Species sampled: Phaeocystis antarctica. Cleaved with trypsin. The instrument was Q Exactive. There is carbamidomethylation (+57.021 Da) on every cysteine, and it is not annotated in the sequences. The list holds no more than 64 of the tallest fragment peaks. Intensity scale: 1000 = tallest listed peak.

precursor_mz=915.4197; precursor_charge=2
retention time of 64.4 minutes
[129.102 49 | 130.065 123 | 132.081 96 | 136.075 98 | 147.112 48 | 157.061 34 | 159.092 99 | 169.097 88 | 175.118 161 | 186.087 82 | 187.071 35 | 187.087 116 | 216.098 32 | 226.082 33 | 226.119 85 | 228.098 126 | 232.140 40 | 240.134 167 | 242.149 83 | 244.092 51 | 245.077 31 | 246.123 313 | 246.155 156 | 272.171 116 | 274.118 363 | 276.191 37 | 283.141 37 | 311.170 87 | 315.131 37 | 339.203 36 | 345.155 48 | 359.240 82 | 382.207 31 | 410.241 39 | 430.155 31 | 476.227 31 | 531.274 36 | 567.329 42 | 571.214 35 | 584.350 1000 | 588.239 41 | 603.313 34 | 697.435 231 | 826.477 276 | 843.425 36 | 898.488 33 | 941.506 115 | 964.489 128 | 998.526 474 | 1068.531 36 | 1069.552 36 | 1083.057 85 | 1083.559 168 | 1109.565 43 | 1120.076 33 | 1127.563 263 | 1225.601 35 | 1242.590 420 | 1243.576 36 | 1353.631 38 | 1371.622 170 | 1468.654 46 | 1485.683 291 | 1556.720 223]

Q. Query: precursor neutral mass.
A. Multiplying (m/z − 1.00728) by 2 gives a neutral mass of 1828.825 Da.

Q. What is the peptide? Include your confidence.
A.
* SWANEDEGDELPQLAR: almost certain, 99%

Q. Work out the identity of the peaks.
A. 175.118 y1; 246.155 y2; 359.240 y3; 584.350 y5; 697.435 y6; 826.477 y7; 941.506 y8; 998.526 y9; 1127.563 y10; 1242.590 y11; 1371.622 y12; 1485.683 y13; 1556.720 y14; 274.118 b2; 345.155 b3; 588.239 b5; 567.329 y5-NH3; 1109.565 y10-H2O; 1353.631 y12-H2O; 1468.654 y13-NH3; 571.214 b5-NH3; 246.123 a2; 186.087 int AN; 187.071 int EG; 216.098 int NE-CO; 226.082 int NE-H2O; 226.119 int PQ; 242.149 int QL; 244.092 int NE; 245.077 int ED; 315.131 int ANE; 339.203 int LPQ; 410.241 int PQLA; 430.155 int ANED; 159.092 immonium W

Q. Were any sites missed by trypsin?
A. Zero.

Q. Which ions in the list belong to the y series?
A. y1, y2, y3, y5, y6, y7, y8, y9, y10, y11, y12, y13 and y14.

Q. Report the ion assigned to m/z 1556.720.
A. The peak at m/z 1556.720 is assigned to y14, which represents the last 14 residues (ANEDEGDELPQLAR), charge 1+.